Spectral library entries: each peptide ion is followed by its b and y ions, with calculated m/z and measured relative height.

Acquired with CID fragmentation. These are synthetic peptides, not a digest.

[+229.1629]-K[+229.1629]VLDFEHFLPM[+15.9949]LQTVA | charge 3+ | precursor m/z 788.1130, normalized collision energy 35
457.807 19 b4++
595.863 6 b6++
664.392 44 b7++
686.497 12 b2
737.927 81 b8++
775.402 19 y7
794.469 100 b9++
888.486 12 y8
914.608 6 b4
916.513 19 b11++
973.055 38 b12++
1037.084 44 b13++
1087.608 6 b14++

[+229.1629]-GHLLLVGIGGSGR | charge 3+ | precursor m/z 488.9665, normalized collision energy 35
175.119 1 y1
232.140 2 y2
269.171 6 b3++
273.653 2 y6++
319.172 3 y3
325.713 38 b4++
351.698 6 y8++
376.194 32 y4
382.255 100 b5++
408.240 6 y9++
424.251 5 b2
431.789 92 b6++
433.215 69 y5
460.300 84 b7++
464.782 2 y10++
516.842 67 b8++
521.324 2 y11++
537.335 6 b3
545.353 66 b9++
546.299 25 y6
573.863 7 b10++
603.321 68 y7
617.379 5 b11++
645.890 2 b12++
650.419 10 b4
702.389 20 y8
763.503 6 b5
815.473 8 y9
919.593 2 b7

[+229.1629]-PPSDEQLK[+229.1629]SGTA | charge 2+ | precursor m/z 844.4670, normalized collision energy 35
511.308 3 b3
626.335 100 b4
677.393 57 b8++
692.414 17 y5
720.909 26 b9++
749.419 25 b10++
755.377 13 b5
799.943 28 b11++
805.498 11 y6
883.436 10 b6
933.557 11 y7
996.520 11 b7
1062.599 78 y8
1177.626 5 y9
1264.658 4 y10
1361.711 23 y11
1440.810 3 b9

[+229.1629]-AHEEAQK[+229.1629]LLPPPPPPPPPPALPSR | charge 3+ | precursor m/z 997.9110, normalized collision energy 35
369.219 2 y7++
417.745 1 y8++
466.272 6 y9++
514.798 5 y10++
563.324 20 y11++
611.851 11 y12++
640.378 1 y6
660.377 58 y13++
683.398 4 b8++
708.904 10 y14++
737.430 1 y7
739.940 42 b9++
757.430 100 y15++
767.389 1 b5
788.467 8 b10++
813.972 3 y16++
834.483 2 y8
836.993 3 b11++
885.519 3 b12++
895.447 1 b6
931.536 5 y9
934.046 6 b13++
982.572 4 b14++
1028.589 3 y10
1031.099 1 b15++
1049.143 2 y18++
1125.641 4 y11
1213.212 2 y21++
1222.694 3 y12
1252.705 1 b7
1260.723 1 b20++
1317.265 1 b21++
1319.747 3 y13
1365.789 3 b8
1409.307 2 b23++
1416.800 8 y14
1478.873 75 b9
1513.853 19 y15
1575.926 3 b10

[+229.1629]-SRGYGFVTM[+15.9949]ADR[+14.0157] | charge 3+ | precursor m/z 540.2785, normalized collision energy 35
189.135 21 y1
237.155 2 b2++
265.666 1 b3++
304.162 1 y2
312.145 1 y5++
347.198 1 b4++
375.199 5 y3
435.213 26 y7++
449.243 5 b6++
473.303 1 b2
498.777 13 b7++
522.234 10 y4
530.325 2 b3
549.301 7 b8++
623.282 16 y5
658.337 8 b10++
693.388 3 b4
715.850 100 b11++
722.350 4 y6
897.478 2 b6
996.546 1 b7